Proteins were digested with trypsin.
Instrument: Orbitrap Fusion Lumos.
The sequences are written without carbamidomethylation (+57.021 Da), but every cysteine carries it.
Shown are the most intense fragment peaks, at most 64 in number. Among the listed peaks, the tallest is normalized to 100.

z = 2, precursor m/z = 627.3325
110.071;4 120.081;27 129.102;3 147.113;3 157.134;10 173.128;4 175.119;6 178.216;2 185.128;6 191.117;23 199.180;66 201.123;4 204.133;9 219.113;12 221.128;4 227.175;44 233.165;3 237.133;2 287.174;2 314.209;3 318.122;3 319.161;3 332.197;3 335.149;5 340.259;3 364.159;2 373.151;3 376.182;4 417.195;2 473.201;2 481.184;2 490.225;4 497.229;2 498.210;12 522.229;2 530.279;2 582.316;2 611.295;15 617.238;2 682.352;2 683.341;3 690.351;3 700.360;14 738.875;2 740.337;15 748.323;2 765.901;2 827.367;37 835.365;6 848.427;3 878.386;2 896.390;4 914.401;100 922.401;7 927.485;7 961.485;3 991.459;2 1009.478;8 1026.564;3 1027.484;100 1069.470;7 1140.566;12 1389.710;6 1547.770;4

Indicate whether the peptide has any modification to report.
No.

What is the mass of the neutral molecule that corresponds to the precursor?
1252.650 Da, from (m/z − 1.00728) × 2.

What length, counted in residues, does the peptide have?
It has 10 residues.

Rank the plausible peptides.
LLLSSELYCR
Confidence: 0.99

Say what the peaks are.
1027.484 y8 | 914.401 y7 | 199.180 a2 | 227.175 b2 | 827.367 y6 | 611.295 y4 | 740.337 y5 | 498.210 y3 | 1140.566 y9 | 1009.478 y8-H2O | 175.119 y1 | 335.149 y2 | 201.123 int(LS) | 896.390 y7-H2O | 173.128 int(LS-CO) | 318.122 y2-NH3 | 340.259 b3 | 314.209 int(LLS) | 417.195 int(LSSE) | 481.184 y3-NH3

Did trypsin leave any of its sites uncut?
Count: 0.

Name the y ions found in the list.
y1, y2, y3, y4, y5, y6, y7, y8 and y9.

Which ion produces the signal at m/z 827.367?
Ion: y6. m/z: 827.367. Corresponds to the last 6 residues (SELYCR), charge 1+.

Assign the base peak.
The ion y8 accounts for m/z 1027.484: the last 8 residues (LSSELYCR), charge 1+.